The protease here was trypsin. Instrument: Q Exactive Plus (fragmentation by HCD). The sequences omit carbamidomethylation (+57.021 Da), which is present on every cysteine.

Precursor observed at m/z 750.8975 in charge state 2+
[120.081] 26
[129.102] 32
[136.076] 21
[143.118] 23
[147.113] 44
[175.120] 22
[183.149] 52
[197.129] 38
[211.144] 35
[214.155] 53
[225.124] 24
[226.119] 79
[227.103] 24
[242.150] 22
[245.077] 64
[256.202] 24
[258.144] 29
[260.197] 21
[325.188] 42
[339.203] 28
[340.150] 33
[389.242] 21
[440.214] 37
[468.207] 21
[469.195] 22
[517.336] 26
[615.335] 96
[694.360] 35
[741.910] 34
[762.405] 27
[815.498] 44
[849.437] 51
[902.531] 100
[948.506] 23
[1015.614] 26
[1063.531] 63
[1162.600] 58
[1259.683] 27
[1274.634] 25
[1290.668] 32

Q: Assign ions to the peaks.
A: 120.081 = immonium F, 129.102 = y1-H2O, 147.113 = y1, 183.149 = a2, 211.144 = b2, 226.119 = int PQ, 227.103 = int PE, 258.144 = y2-H2O, 325.188 = int PQV, 339.203 = b3, 389.242 = y3, 440.214 = int PQVD, 615.335 = y5, 694.360 = y12 2+, 762.405 = y6, 849.437 = y7, 948.506 = y8, 1063.531 = y9, 1162.600 = y10, 1290.668 = y11

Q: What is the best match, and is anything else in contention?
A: LPQVDVSFPEIEK [very high, 99%]

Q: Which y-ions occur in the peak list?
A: y1, y3, y5, y6, y7, y8, y9, y10, y11 and y12.